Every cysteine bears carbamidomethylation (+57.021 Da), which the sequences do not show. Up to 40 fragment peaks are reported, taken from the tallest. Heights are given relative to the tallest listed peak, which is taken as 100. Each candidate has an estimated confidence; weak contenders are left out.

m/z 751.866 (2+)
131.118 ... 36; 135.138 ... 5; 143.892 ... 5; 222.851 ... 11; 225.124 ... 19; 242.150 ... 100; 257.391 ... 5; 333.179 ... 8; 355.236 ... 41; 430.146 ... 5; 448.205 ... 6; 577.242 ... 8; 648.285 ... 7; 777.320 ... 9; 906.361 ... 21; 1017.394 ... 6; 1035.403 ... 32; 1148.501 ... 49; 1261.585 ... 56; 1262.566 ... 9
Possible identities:
#1 LQLLEEEAEDADK | 0.99
Mods: none; Calculated mass: 1501.7148 Da; Matched intensity: 83%; Backbone bonds with an ion: 9 of 12; Source protein: Tropomyosin (BJF96_g1428, A0A2J8D5W4); Position in protein: 88-100; Organism: Verticillium dahliae; Residues whose order the peaks leave open: L1-Q2, A11-K13
Peak labels: 225.124 = b2-NH3, 242.150 = b2, 333.179 = y3, 355.236 = b3, 448.205 = y4, 577.242 = y5, 648.285 = y6, 777.320 = y7, 906.361 = y8, 1017.394 = y9-H2O, 1035.403 = y9, 1148.501 = y10, 1261.585 = y11

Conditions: This one is from Verticillium dahliae JR2. Proteolysis was carried out with trypsin. For these measurements the instrument was Q Exactive HF. Fragment peaks have been charge-reduced to 1+ wherever their charge could be determined.